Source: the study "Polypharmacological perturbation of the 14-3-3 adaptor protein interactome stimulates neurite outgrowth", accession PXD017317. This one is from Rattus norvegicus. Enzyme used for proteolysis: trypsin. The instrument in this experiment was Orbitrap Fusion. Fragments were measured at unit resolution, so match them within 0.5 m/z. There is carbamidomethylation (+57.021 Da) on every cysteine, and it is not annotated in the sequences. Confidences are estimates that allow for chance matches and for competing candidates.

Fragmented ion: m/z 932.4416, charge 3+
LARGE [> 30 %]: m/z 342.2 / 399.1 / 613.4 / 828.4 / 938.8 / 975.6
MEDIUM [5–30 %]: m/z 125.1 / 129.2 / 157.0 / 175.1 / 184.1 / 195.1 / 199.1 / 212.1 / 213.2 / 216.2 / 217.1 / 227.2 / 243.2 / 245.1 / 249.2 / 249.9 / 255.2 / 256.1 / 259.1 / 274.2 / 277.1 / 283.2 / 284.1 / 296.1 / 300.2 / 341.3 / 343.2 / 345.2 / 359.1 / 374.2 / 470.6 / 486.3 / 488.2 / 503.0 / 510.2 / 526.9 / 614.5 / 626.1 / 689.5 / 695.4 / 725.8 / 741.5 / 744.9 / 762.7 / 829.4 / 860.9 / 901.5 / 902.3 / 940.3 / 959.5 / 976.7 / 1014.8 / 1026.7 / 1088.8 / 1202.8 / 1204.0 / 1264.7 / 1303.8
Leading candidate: NPFEESSEPWDSSTNLFSKPIEVR [99%]
Modified residues: none; Calculated mass: 2794.3086 Da; Backbone bonds with an ion: 13 of 23; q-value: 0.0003; Observed mass: 2794.303 Da
Fragment annotation: y1 175.1, a2 184.1, b2-NH3 195.1, b2 212.1, y2 274.2, b3-H2O 341.3, b3-NH3 342.2, b3 359.1, b4 488.2, y5 613.4, y5 isotope 614.5, y6 741.5, y7 828.4, y7 isotope 829.4, b8-H2O 902.3, y16++ 938.8, y8 975.6, y8 isotope 976.7, y9 1088.8, y10 1202.8, y10 isotope 1204.0, y11 1303.8